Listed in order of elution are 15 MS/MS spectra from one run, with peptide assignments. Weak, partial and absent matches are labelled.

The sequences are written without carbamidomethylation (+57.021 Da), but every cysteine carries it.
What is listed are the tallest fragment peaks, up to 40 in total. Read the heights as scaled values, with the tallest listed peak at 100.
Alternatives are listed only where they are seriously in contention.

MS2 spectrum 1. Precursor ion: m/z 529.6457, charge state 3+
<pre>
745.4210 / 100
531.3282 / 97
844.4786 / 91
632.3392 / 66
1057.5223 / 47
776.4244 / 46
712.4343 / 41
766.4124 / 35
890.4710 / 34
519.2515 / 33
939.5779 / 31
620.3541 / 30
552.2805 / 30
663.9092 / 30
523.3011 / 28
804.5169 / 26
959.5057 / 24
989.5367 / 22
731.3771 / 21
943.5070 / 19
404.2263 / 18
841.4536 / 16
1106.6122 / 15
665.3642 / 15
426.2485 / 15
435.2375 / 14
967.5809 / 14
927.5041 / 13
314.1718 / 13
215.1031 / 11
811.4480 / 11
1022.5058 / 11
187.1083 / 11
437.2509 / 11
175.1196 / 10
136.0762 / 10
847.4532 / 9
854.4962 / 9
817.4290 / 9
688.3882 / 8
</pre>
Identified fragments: none made
Likeliest peptide: no confident match
Some peaks fit a peptide that may have been co-isolated: DVVLIDTAGR/2 at m/z 529.80, with y1 175.1196, b2 215.1031, b3 314.1718, y4 404.2263, y5 519.2515, y6 632.3392, y7 745.4210

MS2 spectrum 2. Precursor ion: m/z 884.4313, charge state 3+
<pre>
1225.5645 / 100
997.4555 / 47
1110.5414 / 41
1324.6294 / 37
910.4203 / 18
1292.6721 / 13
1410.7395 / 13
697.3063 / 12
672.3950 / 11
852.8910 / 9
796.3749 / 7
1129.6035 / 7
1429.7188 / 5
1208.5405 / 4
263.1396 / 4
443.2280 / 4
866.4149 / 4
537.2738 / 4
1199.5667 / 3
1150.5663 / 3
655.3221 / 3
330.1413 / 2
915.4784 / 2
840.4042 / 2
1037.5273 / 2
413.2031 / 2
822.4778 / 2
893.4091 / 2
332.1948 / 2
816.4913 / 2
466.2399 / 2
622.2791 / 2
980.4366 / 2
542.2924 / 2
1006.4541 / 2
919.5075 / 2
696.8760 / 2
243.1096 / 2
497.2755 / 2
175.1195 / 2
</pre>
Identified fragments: none made
Likeliest peptide: none found

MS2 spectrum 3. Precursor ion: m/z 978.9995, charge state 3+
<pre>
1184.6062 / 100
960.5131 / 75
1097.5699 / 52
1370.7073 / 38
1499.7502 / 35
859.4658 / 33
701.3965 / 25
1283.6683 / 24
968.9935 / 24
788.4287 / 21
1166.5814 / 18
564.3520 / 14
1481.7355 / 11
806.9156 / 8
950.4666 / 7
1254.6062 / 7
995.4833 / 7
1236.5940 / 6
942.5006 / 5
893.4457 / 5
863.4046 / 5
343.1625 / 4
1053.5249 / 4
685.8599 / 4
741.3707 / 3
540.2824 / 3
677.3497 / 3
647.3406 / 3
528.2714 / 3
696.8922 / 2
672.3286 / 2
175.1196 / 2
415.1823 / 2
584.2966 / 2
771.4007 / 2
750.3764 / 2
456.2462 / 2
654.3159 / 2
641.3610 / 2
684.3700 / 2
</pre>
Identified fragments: none made
Likeliest peptide: no reliable match
Some peaks fit a peptide that may have been co-isolated: GLGDIESVSHTASPGSSVVR/2 at m/z 978.00, with y1 175.1196, b4 343.1625, b5 456.2462, y7 701.3965, y8 788.4287, y9 859.4658, y10 960.5131, b10 995.4833, y11 1097.5699, y12 1184.6062, y13 1283.6683, y14 1370.7073, y15 1499.7502

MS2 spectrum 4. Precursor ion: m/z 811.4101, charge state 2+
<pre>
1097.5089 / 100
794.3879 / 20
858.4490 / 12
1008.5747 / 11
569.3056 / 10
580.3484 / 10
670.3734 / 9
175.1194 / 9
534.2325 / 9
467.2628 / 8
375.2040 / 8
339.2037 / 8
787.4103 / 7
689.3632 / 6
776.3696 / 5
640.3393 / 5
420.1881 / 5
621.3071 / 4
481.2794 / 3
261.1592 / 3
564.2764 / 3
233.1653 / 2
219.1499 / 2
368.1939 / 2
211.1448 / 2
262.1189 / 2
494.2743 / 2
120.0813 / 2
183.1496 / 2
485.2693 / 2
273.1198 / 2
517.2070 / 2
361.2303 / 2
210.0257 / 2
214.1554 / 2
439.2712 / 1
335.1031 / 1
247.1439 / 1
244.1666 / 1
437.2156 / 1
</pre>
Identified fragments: none made
Likeliest peptide: unidentified
Some peaks fit a peptide that may have been co-isolated: CSSLDAQAFAPPEAR/2 at m/z 810.38, with y1 175.1194, b3 335.1031, y5 569.3056, y6 640.3393, y7 787.4103, y8 858.4490

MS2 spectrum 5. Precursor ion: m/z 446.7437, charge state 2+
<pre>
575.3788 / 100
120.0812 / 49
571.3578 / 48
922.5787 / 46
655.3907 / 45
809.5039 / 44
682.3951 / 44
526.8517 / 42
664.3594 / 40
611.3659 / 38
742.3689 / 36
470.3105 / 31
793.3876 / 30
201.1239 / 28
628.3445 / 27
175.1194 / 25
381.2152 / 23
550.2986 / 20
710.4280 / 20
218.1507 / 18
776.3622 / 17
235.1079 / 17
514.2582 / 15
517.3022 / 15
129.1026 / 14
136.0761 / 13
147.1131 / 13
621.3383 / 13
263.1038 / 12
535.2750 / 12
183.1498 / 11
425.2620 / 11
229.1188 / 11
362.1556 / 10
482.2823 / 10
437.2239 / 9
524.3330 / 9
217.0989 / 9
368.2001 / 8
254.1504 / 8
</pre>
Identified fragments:
- 120.0812: imm(F)
- 664.3594: y5
- 201.1239: a2
- 517.3022: y4
- 129.1026: y1-H2O
- 147.1131: y1
- 229.1188: b2
Likeliest peptide: EVFEQLK
Reliability: very weak

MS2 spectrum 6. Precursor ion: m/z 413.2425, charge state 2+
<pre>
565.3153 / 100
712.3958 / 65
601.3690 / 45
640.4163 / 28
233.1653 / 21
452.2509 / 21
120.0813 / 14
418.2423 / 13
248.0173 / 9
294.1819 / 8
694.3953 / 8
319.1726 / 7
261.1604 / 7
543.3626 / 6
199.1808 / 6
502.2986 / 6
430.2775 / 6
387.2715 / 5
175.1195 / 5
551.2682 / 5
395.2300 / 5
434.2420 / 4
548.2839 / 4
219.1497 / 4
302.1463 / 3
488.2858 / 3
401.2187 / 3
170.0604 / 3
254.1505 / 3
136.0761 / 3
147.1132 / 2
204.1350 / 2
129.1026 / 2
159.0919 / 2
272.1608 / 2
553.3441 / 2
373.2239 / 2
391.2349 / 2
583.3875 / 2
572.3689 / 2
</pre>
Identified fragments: none made
Likeliest peptide: no peptide assigned

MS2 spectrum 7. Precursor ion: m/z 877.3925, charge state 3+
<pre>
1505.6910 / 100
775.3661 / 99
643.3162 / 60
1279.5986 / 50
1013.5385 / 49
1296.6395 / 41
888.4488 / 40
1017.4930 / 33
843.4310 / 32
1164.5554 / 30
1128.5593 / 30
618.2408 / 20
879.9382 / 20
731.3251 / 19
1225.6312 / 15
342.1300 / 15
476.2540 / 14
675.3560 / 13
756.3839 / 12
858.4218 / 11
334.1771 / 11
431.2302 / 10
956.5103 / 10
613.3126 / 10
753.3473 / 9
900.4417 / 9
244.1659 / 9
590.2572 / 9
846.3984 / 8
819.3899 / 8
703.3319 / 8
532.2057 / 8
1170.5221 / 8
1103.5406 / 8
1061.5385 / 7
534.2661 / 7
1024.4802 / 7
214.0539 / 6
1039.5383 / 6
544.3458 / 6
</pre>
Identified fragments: none made
Likeliest peptide: no peptide assigned
Some peaks fit a peptide that may have been co-isolated: TM[Oxidation]PEDFELPSDTMPK/2 at m/z 877.39, with y2 244.1659, y4 476.2540, y7 775.3661, y8 888.4488, y9 1017.4930, y10 1164.5554, y13 1505.6910

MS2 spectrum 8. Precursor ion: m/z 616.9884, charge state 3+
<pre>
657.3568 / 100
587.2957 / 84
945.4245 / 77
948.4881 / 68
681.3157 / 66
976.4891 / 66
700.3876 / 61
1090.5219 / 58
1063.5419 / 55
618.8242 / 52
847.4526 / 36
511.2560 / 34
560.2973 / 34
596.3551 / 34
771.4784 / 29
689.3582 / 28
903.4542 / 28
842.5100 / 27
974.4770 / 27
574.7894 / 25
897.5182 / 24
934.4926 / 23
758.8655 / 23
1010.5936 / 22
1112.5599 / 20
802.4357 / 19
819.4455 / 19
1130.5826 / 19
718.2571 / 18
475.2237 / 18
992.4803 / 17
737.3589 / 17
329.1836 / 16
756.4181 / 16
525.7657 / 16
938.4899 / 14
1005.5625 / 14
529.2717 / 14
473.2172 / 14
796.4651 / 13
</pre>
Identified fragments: none made
Likeliest peptide: no reliable match

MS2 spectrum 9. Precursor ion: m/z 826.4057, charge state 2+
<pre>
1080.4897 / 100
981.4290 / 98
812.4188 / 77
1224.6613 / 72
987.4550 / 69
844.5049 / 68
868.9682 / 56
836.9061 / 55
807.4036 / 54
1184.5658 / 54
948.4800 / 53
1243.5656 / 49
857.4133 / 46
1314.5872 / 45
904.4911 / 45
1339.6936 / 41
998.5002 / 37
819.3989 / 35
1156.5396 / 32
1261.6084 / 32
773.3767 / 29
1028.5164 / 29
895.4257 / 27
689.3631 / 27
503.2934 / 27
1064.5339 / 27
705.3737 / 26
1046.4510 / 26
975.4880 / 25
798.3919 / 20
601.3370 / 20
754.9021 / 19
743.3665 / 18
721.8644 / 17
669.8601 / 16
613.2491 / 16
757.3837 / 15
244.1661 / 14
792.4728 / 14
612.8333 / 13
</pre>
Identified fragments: none made
Likeliest peptide: unassigned

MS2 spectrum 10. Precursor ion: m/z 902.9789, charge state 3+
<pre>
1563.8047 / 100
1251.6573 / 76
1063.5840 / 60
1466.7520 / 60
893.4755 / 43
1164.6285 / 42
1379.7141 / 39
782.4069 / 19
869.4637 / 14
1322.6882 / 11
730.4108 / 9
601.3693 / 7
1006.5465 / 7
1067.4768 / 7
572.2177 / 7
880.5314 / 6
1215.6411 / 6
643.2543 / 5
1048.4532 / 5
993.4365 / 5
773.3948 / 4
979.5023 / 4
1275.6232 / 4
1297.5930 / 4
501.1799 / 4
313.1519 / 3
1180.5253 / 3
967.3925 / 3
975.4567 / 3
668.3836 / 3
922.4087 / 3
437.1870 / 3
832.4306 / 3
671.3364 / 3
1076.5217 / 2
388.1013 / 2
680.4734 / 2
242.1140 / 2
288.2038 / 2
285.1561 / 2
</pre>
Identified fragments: none made
Likeliest peptide: unassigned
Some peaks fit a peptide that may have been co-isolated: AAVPSGASTGIYEALELR/2 at m/z 902.98, with y2 288.2038, y5 601.3693, y6 730.4108, y7 893.4755, y9 1063.5840, y10 1164.6285, y11 1251.6573, b14 1275.6232, y12 1322.6882, y13 1379.7141, y14 1466.7520, y15 1563.8047

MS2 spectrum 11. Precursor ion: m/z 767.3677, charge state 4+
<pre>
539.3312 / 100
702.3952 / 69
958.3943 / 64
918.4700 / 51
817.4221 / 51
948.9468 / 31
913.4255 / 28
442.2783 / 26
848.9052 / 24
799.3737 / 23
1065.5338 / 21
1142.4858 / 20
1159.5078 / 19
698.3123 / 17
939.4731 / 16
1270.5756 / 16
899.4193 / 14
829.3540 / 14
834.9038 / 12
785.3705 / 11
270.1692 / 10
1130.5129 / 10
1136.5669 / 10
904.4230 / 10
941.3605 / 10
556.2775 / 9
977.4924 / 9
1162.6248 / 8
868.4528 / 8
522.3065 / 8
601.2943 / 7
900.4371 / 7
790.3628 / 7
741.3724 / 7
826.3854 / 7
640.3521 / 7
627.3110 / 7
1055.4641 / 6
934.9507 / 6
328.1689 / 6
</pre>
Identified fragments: none made
Likeliest peptide: no peptide assigned

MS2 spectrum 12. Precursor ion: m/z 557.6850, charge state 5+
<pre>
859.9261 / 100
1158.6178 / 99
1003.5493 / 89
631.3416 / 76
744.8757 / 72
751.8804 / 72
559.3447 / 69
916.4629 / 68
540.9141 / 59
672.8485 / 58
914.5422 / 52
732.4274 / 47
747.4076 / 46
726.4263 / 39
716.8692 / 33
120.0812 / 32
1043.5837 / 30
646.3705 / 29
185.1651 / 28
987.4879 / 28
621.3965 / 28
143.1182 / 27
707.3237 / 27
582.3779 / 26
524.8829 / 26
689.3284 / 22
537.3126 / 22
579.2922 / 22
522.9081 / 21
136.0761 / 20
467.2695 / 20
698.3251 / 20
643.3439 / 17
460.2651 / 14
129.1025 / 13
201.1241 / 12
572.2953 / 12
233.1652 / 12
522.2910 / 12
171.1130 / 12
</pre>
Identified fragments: none made
Likeliest peptide: no peptide assigned

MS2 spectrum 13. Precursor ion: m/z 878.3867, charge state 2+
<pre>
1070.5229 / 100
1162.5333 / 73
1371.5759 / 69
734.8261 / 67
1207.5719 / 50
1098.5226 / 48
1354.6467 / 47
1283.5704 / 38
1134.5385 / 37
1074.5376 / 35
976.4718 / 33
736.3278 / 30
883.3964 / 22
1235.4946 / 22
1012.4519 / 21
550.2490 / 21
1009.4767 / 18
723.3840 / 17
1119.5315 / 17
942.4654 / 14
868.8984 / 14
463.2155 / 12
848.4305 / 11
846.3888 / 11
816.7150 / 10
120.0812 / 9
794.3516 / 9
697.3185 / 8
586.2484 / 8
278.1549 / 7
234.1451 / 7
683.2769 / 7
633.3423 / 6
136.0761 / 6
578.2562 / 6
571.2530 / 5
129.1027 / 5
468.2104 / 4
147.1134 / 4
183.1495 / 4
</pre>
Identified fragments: none made
Likeliest peptide: none found

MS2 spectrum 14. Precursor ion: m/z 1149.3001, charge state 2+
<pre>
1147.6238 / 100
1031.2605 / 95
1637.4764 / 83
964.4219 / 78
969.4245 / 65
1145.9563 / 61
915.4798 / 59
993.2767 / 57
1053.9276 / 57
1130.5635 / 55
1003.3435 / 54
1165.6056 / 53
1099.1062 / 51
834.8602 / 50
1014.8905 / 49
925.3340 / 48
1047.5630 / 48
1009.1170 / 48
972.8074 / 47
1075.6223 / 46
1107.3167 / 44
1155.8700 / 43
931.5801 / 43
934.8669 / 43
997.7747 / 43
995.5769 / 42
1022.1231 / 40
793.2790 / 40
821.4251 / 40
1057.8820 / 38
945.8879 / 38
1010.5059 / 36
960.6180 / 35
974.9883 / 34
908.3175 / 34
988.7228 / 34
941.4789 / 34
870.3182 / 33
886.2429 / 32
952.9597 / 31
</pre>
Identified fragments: none made
Likeliest peptide: not identified

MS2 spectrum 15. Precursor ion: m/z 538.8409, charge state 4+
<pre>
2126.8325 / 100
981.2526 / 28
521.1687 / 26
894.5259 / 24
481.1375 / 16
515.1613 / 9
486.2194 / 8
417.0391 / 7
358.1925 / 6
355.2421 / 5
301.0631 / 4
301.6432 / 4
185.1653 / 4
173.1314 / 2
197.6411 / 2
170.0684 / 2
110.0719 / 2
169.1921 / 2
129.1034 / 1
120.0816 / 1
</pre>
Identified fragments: none made
Likeliest peptide: no peptide assigned

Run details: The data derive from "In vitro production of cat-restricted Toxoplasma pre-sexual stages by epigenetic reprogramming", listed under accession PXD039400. Organisms in this study: Homo sapiens and Toxoplasma gondii RH. Recorded for this sample: strain: RH AP2XII-1 mAID / AP2XI-2 mAID; material: infected human foreskin fibroblast cells; genotype: AP2XII-1 and AP2XI-2 conditional double knockdown (auxin-inducible degron); treatment: indole-3-acetic acid (AP2 depletion); time: 48 h; medium: DMEM with 10% fetal bovine serum. The sample was digested using trypsin. Spectra from Q Exactive HF.